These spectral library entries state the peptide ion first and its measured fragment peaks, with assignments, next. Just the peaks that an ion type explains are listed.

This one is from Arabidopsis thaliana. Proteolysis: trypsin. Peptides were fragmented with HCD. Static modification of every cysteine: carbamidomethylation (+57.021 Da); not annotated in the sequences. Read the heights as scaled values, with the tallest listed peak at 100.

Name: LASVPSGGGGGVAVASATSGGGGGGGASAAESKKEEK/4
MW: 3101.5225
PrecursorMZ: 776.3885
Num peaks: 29
129.103 17 y_1-H2O+
157.134 15 a_2+
159.077 12 int(AS)
185.129 51 b_2+
254.150 100 b_3-H2O+
258.145 15 y_2-H2O+
272.161 43 b_3+
276.156 12 y_2+
343.235 18 a_4+
353.219 40 b_4-H2O+
371.230 14 b_4+
387.188 12 y_3-H2O+
533.295 21 y_4+
703.354 13 y_15++
731.862 15 y_16++
748.419 18 y_6+
760.370 21 y_17++
788.884 53 y_18++
823.397 10 y_19-H2O++
832.400 24 y_19++
832.897 34 y_19++ M+1
877.461 12 y_7+
882.922 24 y_20++
918.438 11 y_21++
939.494 11 b_12+
961.953 12 y_22++
992.512 13 b_13-H2O+
1010.527 24 b_13+
1106.569 12 y_10+
P(correct): 99%

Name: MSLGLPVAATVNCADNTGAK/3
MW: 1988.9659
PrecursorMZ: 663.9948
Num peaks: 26
129.102 42 y_1-H2O+
130.086 28 y_1-NH3+
147.113 33 y_1+
169.133 100 int(PV-CO)
191.085 38 a_2+
197.129 77 int(PV)
201.123 43 y_2-NH3+
218.150 12 y_2+
219.080 44 b_2+
258.145 41 y_3-NH3+
268.167 71 int(GLP)
275.172 35 y_3+
314.152 26 b_3-H2O+
339.201 24 int(PVAA)
376.220 36 y_4+
389.188 12 b_4+
490.262 58 y_5+
502.272 13 b_5+
599.317 27 b_6+
605.288 51 y_6+
676.329 48 y_7+
698.391 28 b_7+
836.357 39 y_8+
933.375 28 y_9-NH3+
950.404 60 y_9+
1049.474 12 y_10+
P(correct): 99%

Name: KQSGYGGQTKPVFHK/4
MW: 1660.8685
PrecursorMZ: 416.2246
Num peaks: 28
110.072 27 imm H
115.051 6 int(GG)
120.081 4 b_2-H2O++
129.103 45 y_1-H2O+
130.087 7 y_1-NH3+
136.076 100 imm Y
147.113 7 y_1+
169.134 5 int(PV-CO)
186.087 4 int(GQ)
197.129 5 int(PV)
212.139 4 int(TK-H2O)
230.150 7 int(TK)
240.135 4 b_2-NH3+
243.109 4 int(GGQ)
257.163 4 b_2+
266.161 10 y_2-H2O+
273.119 4 int(QSG)
284.172 10 y_2+
285.135 10 int(FH)
314.182 4 y_5++
344.196 5 b_3+
383.204 5 b_4-H2O+
384.188 8 b_4-NH3+
401.215 19 b_4+
431.241 6 y_3+
481.258 5 int(PVFH)
564.282 4 b_5+
627.361 17 y_5+
P(correct): 99%